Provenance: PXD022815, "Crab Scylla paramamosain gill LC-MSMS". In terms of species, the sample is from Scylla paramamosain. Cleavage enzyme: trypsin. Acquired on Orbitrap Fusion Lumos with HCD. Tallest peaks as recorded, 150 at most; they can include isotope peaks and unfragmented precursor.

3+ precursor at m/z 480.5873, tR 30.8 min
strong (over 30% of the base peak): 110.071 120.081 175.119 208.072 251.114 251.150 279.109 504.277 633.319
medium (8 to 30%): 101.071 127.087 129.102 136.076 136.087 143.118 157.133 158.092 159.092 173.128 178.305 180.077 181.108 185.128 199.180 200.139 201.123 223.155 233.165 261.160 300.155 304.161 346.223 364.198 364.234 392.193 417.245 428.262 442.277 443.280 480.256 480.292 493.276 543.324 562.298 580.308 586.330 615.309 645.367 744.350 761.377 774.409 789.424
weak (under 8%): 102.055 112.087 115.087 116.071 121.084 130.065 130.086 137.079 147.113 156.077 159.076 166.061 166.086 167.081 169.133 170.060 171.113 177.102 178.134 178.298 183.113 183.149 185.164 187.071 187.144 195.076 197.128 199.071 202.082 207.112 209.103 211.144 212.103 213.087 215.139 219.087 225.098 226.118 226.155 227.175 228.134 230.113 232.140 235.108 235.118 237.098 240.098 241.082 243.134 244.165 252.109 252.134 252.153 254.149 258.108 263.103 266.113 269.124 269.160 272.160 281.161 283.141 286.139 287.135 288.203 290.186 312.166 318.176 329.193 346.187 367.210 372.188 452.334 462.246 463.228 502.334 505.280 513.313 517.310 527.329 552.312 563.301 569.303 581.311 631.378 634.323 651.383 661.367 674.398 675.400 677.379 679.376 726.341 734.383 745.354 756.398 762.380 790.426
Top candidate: HLLESVQESLER (prob. 99%)
Mods: none
Error: -1.1 ppm
Matched intensity: 34%
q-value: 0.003
Measured neutral mass: 1438.740 Da
Residues whose order the peaks leave open: H1-L2
Peaks accounted for:
  101.071 immonium Q
  102.055 immonium E
  110.071 immonium H
  112.087 immonium R-NH3
  158.092 y1-NH3
  175.119 y1
  223.155 a2
  251.150 b2
  252.153 b2+i
  287.135 y2-NH3
  304.161 y2
  346.223 b3-H2O
  364.234 b3
  372.188 y6-H2O^2
  417.245 y3
  493.276 b4
  504.277 y4
  505.280 y4+i
  552.312 a5
  562.298 b5-H2O
  563.301 b5-H2O+i
  580.308 b5
  581.311 b5+i
  615.309 y5-H2O
  633.319 y5
  634.323 y5+i
  651.383 a6
  661.367 b6-H2O
  679.376 b6
  744.350 y6-NH3
  745.354 y6-NH3+i
  761.377 y6
  762.380 y6+i
  789.424 b7-H2O
  790.426 b7-H2O+i